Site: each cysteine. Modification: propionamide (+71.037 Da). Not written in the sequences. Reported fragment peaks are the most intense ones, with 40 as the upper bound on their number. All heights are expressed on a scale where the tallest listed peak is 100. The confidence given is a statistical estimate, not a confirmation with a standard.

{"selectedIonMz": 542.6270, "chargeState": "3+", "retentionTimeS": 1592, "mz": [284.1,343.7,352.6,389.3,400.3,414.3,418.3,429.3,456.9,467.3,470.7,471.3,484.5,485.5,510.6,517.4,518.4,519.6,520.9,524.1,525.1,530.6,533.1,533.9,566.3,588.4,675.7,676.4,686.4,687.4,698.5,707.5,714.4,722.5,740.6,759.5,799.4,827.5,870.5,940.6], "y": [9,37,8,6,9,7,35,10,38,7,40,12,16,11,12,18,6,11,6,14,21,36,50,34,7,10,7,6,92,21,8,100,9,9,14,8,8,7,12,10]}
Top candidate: KAPAVVSCIPQNAEK - very strong
Error: -0.9 ppm
Bond coverage: 6 of 14
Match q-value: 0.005
Precursor neutral mass: 1624.859 Da
Annotation:
686.4  y6
470.7  b9 2+
343.7  y6 2+
530.6  y9 2+
687.4  y6 isotope
740.6  b14 2+ or y14-H2O 2+
519.6  b10 2+
940.6  b9
400.3  y7 2+
284.1  b6 2+
799.4  y7
467.3  b5
827.5  b8
414.3  b8 2+
566.3  b6
675.7  b13 2+

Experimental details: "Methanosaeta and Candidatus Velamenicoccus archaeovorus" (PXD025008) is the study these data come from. Proteins were subjected to digestion with trypsin. Fragmentation by CID; spectra measured on LTQ Orbitrap Velos. The fragment scans are low resolution (about ±0.5 m/z).